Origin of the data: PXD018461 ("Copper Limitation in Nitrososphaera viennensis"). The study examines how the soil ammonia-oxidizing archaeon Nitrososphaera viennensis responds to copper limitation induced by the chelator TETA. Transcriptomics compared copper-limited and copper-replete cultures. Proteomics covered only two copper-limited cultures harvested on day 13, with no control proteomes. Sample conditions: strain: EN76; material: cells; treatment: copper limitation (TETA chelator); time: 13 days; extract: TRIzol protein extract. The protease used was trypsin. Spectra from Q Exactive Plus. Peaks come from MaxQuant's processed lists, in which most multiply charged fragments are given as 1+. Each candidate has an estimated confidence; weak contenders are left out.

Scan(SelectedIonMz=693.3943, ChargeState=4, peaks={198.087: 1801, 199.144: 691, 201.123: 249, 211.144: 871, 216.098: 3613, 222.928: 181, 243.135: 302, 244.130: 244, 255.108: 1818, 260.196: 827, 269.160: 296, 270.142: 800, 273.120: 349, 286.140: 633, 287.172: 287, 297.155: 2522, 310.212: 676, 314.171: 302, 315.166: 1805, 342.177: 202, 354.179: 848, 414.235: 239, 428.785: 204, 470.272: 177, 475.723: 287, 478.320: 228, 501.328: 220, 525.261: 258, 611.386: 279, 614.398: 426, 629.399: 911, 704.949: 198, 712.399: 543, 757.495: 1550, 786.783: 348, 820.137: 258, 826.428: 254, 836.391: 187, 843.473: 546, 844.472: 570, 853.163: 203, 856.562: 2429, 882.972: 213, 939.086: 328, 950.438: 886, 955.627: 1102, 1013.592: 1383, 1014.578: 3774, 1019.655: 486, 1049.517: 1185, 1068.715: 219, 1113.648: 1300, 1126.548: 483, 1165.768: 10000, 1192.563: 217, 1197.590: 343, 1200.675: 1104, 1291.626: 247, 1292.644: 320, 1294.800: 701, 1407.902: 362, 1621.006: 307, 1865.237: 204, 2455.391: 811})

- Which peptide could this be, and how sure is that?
  NTVVADMYKQNVLEPLVVKQQIIK
Chance of being right: 0.99

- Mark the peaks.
    260.196 y2
  629.399 y5
  757.495 y6
  856.562 y7
  428.785 y7 2+
  955.627 y8
  478.320 y8 2+
  1068.715 y9
  1165.768 y10
  1294.800 y11
  1407.902 y12
  1621.006 y14
  939.086 y16 2+
  216.098 b2
  315.166 b3
  414.235 b4
  198.087 b2-H2O
  297.155 b3-H2O
  287.172 a3
  199.144 int. VV
  201.123 int. TV
  211.144 int. PL
  243.135 int. LE
  286.140 int. VAD
  310.212 int. PLV
  342.177 int. QNV
  470.272 int. KQNV

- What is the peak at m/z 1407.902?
  The ion observed at m/z 1407.902 is y12. It represents the last 12 residues (LEPLVVKQQIIK), charge 1+.

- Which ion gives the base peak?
  m/z 1165.768 is labelled y10, which refers to the last 10 residues (PLVVKQQIIK), charge 1+.